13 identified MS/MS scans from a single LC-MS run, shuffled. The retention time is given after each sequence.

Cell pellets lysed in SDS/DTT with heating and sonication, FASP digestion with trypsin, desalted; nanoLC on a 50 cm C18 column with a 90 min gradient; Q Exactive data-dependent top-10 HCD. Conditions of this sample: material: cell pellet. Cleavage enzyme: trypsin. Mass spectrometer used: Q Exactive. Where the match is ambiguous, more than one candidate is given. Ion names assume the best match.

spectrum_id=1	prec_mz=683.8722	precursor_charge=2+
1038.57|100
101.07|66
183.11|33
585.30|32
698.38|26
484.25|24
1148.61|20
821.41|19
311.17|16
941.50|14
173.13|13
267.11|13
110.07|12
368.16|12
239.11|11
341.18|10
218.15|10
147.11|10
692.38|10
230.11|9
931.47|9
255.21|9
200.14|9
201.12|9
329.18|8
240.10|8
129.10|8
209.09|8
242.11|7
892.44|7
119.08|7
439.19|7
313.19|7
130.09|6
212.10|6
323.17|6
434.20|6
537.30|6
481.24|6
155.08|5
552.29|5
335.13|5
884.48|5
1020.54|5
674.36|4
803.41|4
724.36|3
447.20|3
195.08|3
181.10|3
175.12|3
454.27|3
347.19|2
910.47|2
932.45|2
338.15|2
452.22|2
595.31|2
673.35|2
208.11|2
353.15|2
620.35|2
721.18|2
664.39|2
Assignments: 110.07 imm. H | 129.10 y(1)-18 | 130.09 y(1)-17 | 147.11 y(1) | 155.08 internal PG | 173.13 a(2) | 183.11 b(2)-18 | 200.14 y(2)-18 | 201.12 b(2) | 212.10 internal TQ-18 | 218.15 y(2) | 230.11 internal TQ | 239.11 internal TH | 242.11 internal PGS | 267.11 internal HE | 311.17 b(3)-18 | 329.18 b(3) | 338.15 internal HEA | 341.18 y(6)-17^2 | 347.19 y(3) | 368.16 internal THE | 439.19 internal THEA | 454.27 internal PGSVI | 481.24 internal ITHE | 484.25 y(4) | 585.30 y(5) | 698.38 y(6) | 884.48 y(8) | 941.50 y(9) | 1020.54 b(10) | 1038.57 y(10) | 1148.61 y(11)-18
Proposed peptide: VTQPGSVITHEAK (confident, 99%)
RT (min): 24.2

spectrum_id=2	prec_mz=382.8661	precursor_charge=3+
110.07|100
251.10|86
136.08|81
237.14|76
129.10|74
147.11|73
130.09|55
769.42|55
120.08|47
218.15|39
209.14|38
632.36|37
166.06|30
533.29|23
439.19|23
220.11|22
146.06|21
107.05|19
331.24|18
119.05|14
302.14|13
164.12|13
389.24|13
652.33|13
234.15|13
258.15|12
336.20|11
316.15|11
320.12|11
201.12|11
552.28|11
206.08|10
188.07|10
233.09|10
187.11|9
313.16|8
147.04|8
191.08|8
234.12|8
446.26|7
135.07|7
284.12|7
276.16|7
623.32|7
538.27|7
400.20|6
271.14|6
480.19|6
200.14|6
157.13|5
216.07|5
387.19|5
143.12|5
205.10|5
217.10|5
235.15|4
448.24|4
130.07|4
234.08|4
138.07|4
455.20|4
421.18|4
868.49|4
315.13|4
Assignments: 110.07 imm. H | 129.10 y(1)-18 | 130.09 y(1)-17 | 136.08 imm. Y | 147.11 y(1) | 187.11 internal VS | 200.14 y(2)-18 | 201.12 y(2)-17 | 209.14 internal VH-28 | 218.15 y(2) | 237.14 internal VH | 251.10 a(2) | 258.15 y(5)-18^2 | 284.12 internal VSD-18 | 302.14 internal VSD | 316.15 internal SDL | 331.24 y(3) | 336.20 internal VHV | 387.19 internal SDLA | 400.20 internal YVH | 439.19 internal HVSD | 446.26 y(4) | 533.29 y(5) | 632.36 y(6) | 769.42 y(7) | 868.49 y(8)
Proposed peptide: DYVHVSDLAK (confident, 99%)
RT (min): 36.5

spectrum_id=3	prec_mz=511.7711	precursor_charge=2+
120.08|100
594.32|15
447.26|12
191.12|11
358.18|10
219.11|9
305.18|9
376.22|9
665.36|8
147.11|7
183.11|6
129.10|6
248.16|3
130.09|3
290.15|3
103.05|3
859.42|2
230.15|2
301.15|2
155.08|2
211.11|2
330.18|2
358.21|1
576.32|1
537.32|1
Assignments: 120.08 imm. F | 129.10 y(1)-18 | 130.09 y(1)-17 | 147.11 y(1) | 183.11 a(2) | 191.12 internal FA-28 | 211.11 b(2) | 219.11 internal FA | 230.15 y(2)-18 | 248.16 y(2) | 290.15 internal AFA | 301.15 internal AAGT | 305.18 y(3) | 330.18 a(3) | 358.18 b(3) | 358.21 y(4)-18 | 376.22 y(4) | 447.26 y(5) | 576.32 y(6)-18 | 594.32 y(6) | 665.36 y(7)
Proposed peptide: (pyro)-QVFAFAAGTK (confident, 99%)
RT (min): 64.4

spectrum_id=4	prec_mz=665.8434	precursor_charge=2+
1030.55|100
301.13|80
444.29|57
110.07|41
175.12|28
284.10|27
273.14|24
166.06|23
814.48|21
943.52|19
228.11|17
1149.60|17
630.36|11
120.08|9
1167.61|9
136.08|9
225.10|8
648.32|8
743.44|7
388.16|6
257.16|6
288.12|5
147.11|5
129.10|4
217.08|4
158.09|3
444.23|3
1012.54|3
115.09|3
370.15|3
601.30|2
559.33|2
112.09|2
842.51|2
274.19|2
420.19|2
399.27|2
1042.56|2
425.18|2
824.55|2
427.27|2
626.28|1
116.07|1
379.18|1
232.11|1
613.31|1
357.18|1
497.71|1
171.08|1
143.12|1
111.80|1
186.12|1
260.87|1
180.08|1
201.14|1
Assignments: 112.09 imm. R-17 | 136.08 imm. Y | 158.09 y(1)-17 | 175.12 y(1) | 217.08 internal SE | 225.10 internal HS | 257.16 y(2)-17 | 273.14 a(2) | 274.19 y(2) | 288.12 internal SEA | 301.13 b(2) | 357.18 internal IADG | 370.15 b(3)-18 | 388.16 b(3) | 425.18 internal HSEA | 427.27 y(4)-17 | 444.29 y(4) | 559.33 y(5) | 630.36 y(6) | 743.44 y(7) | 814.48 y(8) | 943.52 y(9) | 1012.54 y(10)-18 | 1030.55 y(10) | 1149.60 y(11)-18 | 1167.61 y(11)
Proposed peptide: YHSEAIADGIVR (confident, 99%)
RT (min): 33.2

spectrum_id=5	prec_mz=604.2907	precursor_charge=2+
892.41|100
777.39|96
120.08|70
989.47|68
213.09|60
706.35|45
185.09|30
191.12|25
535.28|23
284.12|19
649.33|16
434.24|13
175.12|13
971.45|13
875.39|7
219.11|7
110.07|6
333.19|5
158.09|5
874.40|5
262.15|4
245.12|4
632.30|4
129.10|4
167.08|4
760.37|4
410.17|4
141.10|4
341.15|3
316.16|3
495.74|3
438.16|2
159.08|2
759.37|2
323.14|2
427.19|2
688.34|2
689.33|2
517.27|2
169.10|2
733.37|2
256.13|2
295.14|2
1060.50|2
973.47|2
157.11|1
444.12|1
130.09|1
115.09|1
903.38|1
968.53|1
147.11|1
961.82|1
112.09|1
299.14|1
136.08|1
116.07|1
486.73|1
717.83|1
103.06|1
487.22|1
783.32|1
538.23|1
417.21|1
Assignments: 112.09 imm. R-17 | 120.08 imm. F | 141.10 internal AP-28 | 157.11 y(1)-18 | 158.09 y(1)-17 | 159.08 internal AS | 169.10 internal AP | 175.12 y(1) | 185.09 internal PD-28 | 191.12 a(2) | 213.09 internal PD | 219.11 b(2) | 245.12 y(2)-17 | 262.15 y(2) | 284.12 internal APD | 333.19 y(3) | 341.15 internal PDAG | 417.21 y(4)-17 | 434.24 y(4) | 486.73 y(10)-17^2 | 535.28 y(5) | 632.30 y(6)-17 | 649.33 y(6) | 688.34 y(7)-18 | 689.33 y(7)-17 | 706.35 y(7) | 759.37 y(8)-18 | 760.37 y(8)-17 | 777.39 y(8) | 874.40 y(9)-18 | 875.39 b(9) | 892.41 y(9) | 989.47 y(10) | 1060.50 y(11)
Proposed peptide: FAPDAGNTTASR (confident, 99%)
RT (min): 23.3

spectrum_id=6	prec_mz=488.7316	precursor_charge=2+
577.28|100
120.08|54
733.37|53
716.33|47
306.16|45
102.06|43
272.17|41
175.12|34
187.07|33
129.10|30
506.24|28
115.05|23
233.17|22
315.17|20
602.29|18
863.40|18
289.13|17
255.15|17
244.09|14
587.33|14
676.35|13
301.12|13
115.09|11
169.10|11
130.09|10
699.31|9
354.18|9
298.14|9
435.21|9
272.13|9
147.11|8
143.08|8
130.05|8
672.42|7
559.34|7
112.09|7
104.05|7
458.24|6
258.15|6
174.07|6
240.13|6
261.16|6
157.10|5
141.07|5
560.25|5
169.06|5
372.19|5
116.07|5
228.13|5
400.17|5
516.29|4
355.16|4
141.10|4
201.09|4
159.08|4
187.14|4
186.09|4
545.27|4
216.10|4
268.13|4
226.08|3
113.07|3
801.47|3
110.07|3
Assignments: 102.06 imm. E | 104.05 imm. M | 112.09 imm. R-17 | 115.05 b(2) | 115.09 internal AA-28 | 129.10 internal GV-28 | 143.08 internal AA | 157.10 internal GV | 159.08 internal GE-28 | 169.06 internal GE-18 | 175.12 y(1) | 187.07 internal GE | 201.09 internal AE | 216.10 a(3) | 226.08 b(3)-18 | 228.13 internal GVA | 244.09 b(3) | 272.13 internal AAE | 289.13 y(2)-17 | 301.12 b(4) | 306.16 y(2) | 435.21 y(3) | 506.24 y(4) | 560.25 y(5)-17 | 577.28 y(5) | 676.35 y(6) | 733.37 y(7)
Proposed peptide: GGEGVAAEMR (confident, 99%)
Likely co-fragmented peptide: IFNGSGEPR/2 at m/z 488.75, with 261.16 b(2) | 272.17 y(2) | 458.24 y(4) | 545.27 y(5) | 602.29 y(6) | 716.33 y(7) | 863.40 y(8)
RT (min): 24.8

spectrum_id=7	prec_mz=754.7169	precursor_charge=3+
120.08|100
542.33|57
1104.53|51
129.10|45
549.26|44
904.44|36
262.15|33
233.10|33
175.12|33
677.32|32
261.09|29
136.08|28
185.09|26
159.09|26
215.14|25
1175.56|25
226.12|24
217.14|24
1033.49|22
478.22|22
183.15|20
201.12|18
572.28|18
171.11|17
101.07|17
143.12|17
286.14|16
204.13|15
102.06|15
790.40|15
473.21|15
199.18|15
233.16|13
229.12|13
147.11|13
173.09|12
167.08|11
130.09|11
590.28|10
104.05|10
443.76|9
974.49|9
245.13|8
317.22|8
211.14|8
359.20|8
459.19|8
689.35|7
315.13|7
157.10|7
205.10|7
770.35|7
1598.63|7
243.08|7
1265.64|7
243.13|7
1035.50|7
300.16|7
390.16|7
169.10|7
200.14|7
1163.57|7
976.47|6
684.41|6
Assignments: 101.07 imm. Q | 102.06 imm. E | 104.05 imm. M | 175.12 y(1) | 215.14 a(2) | 243.13 b(2) | 245.13 y(2)-17 | 262.15 y(2) | 286.14 internal GID | 300.16 internal DIA | 315.13 internal AEN | 390.16 b(3) | 473.21 b(4)-18 | 478.22 y(4) | 549.26 y(5) | 572.28 b(5)-18 | 590.28 b(5) | 677.32 y(6) | 689.35 b(6) | 790.40 y(7) | 904.44 y(8) | 974.49 b(9) | 1033.49 y(9) | 1104.53 y(10) | 1175.56 y(11)
Proposed peptide: LEM(ox)TVVGIDIAAENLQASESR (confident, 99%)
RT (min): 61.4

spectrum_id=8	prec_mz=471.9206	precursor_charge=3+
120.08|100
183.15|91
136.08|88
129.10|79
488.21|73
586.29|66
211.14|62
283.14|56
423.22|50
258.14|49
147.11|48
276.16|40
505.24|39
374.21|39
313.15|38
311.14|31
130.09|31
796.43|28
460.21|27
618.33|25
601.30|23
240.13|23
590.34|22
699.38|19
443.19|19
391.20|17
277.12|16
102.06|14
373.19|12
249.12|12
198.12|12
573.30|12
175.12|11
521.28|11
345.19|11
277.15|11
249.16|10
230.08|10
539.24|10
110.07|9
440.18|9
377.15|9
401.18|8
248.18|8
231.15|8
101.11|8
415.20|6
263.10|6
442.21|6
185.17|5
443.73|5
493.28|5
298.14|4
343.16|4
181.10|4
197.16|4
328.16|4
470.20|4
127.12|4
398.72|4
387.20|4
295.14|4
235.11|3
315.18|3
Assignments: 101.11 a(1) | 102.06 imm. E | 120.08 imm. F | 129.10 y(1)-18 | 130.09 y(1)-17 | 136.08 imm. Y | 147.11 y(1) | 183.15 internal IP-28 | 211.14 internal IP | 230.08 internal DN | 235.11 internal FD-28 | 248.18 a(2) | 249.12 internal FE-28 | 249.16 internal IY-28 | 258.14 y(2)-18 | 263.10 internal FD | 276.16 y(2) | 277.12 internal FE | 277.15 internal IY | 283.14 internal YF-28 | 311.14 internal YF | 343.16 internal DNI | 373.19 b(3)-18 | 374.21 internal PIY | 377.15 internal FDN | 391.20 b(3) | 398.72 y(6)^2 | 423.22 y(3) | 440.18 internal YFE | 488.21 b(4)-17 | 505.24 b(4) | 521.28 internal PIYF | 586.29 y(4) | 590.34 a(5) | 601.30 b(5)-17 | 618.33 b(5) | 699.38 y(5) | 796.43 y(6)
Proposed peptide: KFDNIPIYFEK (confident, 99%)
RT (min): 51.1

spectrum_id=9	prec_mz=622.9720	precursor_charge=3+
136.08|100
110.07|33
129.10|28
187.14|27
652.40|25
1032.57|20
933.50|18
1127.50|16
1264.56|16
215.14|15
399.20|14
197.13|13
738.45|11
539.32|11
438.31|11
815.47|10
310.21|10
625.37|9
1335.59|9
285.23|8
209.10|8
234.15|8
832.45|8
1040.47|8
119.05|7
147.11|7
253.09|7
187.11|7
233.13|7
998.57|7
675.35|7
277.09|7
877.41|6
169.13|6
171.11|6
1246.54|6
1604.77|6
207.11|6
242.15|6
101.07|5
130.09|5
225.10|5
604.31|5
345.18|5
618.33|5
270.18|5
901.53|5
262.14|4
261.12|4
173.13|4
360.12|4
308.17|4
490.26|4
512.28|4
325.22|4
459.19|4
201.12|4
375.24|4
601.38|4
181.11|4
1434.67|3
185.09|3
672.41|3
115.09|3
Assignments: 110.07 imm. H | 129.10 y(1)-18 | 130.09 y(1)-17 | 136.08 imm. Y | 147.11 y(1) | 262.14 y(2) | 277.09 b(2) | 360.12 b(3)-18 | 399.20 y(3) | 459.19 b(4)-18 | 512.28 y(4) | 625.37 y(5) | 738.45 y(6) | 901.53 y(7) | 998.57 y(8)
Proposed peptide: M(ox)ETVYDNPYILIHDK (confident, 99%)
Likely co-fragmented peptide: DVKPVLYAAVVAHSYSDANQQSK/4 at m/z 623.33, with 234.15 y(2) | 490.26 y(4) | 539.32 b(5) | 604.31 y(5) | 652.40 b(6) | 675.35 y(6) | 815.47 b(7) | 1040.47 y(9) | 1127.50 y(10) | 1264.56 y(11) | 1335.59 y(12) | 1434.67 y(13) | 1604.77 y(15)
RT (min): 51.3

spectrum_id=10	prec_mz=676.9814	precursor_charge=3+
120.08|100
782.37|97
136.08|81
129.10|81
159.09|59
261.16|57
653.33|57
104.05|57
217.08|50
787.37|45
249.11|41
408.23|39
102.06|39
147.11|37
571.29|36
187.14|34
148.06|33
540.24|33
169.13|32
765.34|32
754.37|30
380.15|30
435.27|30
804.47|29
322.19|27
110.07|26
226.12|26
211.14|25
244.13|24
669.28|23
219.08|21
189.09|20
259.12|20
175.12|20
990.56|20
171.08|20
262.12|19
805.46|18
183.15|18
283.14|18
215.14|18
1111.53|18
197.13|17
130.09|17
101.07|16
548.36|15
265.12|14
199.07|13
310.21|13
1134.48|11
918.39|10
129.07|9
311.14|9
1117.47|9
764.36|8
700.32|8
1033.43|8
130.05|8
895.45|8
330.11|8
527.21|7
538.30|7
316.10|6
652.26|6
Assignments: 102.06 imm. E | 104.05 imm. M | 120.08 imm. F | 129.10 y(1)-18 | 130.09 y(1)-17 | 136.08 imm. Y | 147.11 y(1) | 169.13 internal PV-28 | 183.15 a(2) | 187.14 internal IT-28 | 189.09 internal TD-28 | 197.13 internal PV | 199.07 internal TD-18 | 211.14 b(2) | 215.14 internal IT | 217.08 internal TD | 219.08 internal MS | 244.13 y(2)-17 | 261.16 y(2) | 262.12 internal FN | 283.14 internal YF-28 | 310.21 b(3) | 311.14 internal YF | 380.15 internal SEY | 408.23 y(3) | 527.21 internal SEYF | 538.30 b(6) | 540.24 internal PVGGND | 571.29 y(4) | 653.33 b(7) | 700.32 y(5) | 754.37 a(8) | 764.36 b(8)-18 | 765.34 b(8)-17 | 782.37 b(8) | 787.37 y(6) | 895.45 b(9) | 918.39 y(7) | 1033.43 y(8) | 1111.53 b(11) | 1117.47 y(9)-17 | 1134.48 y(9)
Proposed peptide: LPVGGNDEITDMSEYFNK (confident, 98%)
Likely co-fragmented peptide: IAHLLQQWITE/2 at m/z 676.38, with 148.06 y(1) | 249.11 y(2) | 322.19 b(3) | 435.27 b(4) | 548.36 b(5) | 804.47 b(7) | 990.56 b(8)
RT (min): 63.4

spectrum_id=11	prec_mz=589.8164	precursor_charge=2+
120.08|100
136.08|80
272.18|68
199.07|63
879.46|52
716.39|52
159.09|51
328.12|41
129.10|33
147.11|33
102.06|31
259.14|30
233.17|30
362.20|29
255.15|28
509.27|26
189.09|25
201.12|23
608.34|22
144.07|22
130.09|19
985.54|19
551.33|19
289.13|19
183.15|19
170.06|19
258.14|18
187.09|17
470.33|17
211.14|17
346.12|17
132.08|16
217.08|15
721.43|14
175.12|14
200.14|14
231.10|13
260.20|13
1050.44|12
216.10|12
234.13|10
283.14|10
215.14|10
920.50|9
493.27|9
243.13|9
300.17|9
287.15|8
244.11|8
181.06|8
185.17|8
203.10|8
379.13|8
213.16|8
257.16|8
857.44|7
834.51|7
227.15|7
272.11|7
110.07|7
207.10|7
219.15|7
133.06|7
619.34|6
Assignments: 102.06 imm. E | 136.08 imm. Y | 159.09 imm. W | 175.12 y(1) | 259.14 y(2)-17 | 272.18 a(2) | 300.17 b(2) | 619.34 y(5) | 716.39 y(6) | 879.46 y(7)
Proposed peptide: WIYPLTETR (confident, 99%)
Likely co-fragmented peptide: DTELIVFSQK/2 at m/z 590.32, with 147.11 y(1) | 217.08 b(2) | 346.12 b(3) | 362.20 y(3) | 509.27 y(4) | 608.34 y(5) | 721.43 y(6) | 834.51 y(7)
RT (min): 53.8

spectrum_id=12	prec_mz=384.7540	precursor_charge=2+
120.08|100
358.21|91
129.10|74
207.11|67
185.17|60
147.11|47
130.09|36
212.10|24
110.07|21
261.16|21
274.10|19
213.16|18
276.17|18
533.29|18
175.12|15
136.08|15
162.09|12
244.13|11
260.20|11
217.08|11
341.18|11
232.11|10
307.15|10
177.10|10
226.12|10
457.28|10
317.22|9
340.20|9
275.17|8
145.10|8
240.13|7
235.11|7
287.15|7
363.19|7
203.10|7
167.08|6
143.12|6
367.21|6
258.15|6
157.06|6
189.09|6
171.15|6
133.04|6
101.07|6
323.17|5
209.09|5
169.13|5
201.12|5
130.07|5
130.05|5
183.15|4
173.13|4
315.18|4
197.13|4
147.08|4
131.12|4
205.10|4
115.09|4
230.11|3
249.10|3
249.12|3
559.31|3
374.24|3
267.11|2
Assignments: 129.10 y(1)-18 | 130.09 y(1)-17 | 147.11 y(1) | 185.17 a(2) | 213.16 b(2) | 244.13 y(2)-17 | 261.16 y(2) | 340.20 y(3)-18 | 341.18 y(3)-17 | 358.21 y(3) | 457.28 y(4)
Proposed peptide: VIVVPNK (confident, 99%)
RT (min): 26.4

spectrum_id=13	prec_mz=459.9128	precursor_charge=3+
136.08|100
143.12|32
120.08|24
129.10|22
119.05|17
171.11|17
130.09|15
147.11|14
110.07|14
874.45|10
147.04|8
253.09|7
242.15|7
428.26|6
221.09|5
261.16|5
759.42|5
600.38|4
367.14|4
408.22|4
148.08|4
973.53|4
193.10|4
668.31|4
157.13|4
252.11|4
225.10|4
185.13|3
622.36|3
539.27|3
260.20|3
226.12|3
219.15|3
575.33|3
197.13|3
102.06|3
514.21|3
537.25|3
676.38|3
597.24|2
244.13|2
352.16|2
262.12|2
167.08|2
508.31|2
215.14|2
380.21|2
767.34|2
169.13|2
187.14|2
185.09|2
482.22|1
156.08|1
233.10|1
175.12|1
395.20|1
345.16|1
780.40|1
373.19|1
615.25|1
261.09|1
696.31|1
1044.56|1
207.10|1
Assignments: 110.07 imm. H | 120.08 imm. F | 129.10 y(1)-18 | 130.09 y(1)-17 | 136.08 imm. Y | 143.12 internal GL-28 | 147.11 y(1) | 157.13 internal LA-28 | 171.11 internal GL | 185.13 internal LA | 187.14 internal TL-28 | 193.10 a(2) | 197.13 internal TL-18 | 215.14 internal TL | 221.09 b(2) | 225.10 internal DH-28 | 242.15 internal GLA | 252.11 internal HN | 253.09 internal DH | 260.20 y(2) | 262.12 internal NF | 352.16 internal VDH | 367.14 internal DHN | 380.21 y(6)^2 | 508.31 y(4) | 514.21 internal DHNF | 622.36 y(5) | 759.42 y(6) | 874.45 y(7) | 973.53 y(8) | 1044.56 y(9)
Proposed peptide: YGLAVDHNFTLK (confident, 99%)
RT (min): 45.2